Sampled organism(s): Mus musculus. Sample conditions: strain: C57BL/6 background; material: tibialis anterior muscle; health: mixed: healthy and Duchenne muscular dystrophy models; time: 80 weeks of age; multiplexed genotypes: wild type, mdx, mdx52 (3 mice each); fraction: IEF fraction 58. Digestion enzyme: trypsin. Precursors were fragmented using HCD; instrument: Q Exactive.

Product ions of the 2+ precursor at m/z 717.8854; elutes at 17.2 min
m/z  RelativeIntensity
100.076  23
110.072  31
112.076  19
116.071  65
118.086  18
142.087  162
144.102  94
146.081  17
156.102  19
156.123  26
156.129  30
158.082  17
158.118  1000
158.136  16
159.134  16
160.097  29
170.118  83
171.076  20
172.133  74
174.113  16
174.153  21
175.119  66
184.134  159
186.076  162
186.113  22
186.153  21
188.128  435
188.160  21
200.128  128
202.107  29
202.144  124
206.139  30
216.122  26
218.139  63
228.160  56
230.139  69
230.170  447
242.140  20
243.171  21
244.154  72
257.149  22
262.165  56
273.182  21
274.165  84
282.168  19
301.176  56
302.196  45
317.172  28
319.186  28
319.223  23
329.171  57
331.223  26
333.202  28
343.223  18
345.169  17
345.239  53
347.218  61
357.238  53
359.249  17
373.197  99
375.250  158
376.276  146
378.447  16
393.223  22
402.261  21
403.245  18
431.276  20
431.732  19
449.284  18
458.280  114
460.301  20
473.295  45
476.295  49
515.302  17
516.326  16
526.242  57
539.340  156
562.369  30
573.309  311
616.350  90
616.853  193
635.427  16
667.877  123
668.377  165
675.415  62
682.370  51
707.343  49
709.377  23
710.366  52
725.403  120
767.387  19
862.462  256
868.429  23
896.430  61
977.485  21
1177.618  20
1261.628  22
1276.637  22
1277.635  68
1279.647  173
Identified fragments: Imm-H 110.072, tag ion 230.170, y1-NH3 359.249, y1 376.276, y5++ 431.732, b1 458.280, y2 539.340, b2 573.309, y3 668.377, a3 682.370, prec-NH3++ 709.377, b3 710.366, y4 725.403, b4 767.387, y5 862.462, a5 868.429, b5 896.430, y6 977.485
Putative peptide: [TMT6plex]-K[Succinyl]DHGEYK[TMT6plex] (90%)
Molecular formula: C58[13C]8H101N13[15N]2O20; Monoisotopic mass: 1433.7556 Da; Share of listed intensity explained: 27%; Cleavages seen: 6 of 6; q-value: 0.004; Protein: Myomesin 2 (Myom2, Q14BI5); Protein positions: 1193-1199; Observed mass: 1433.756 Da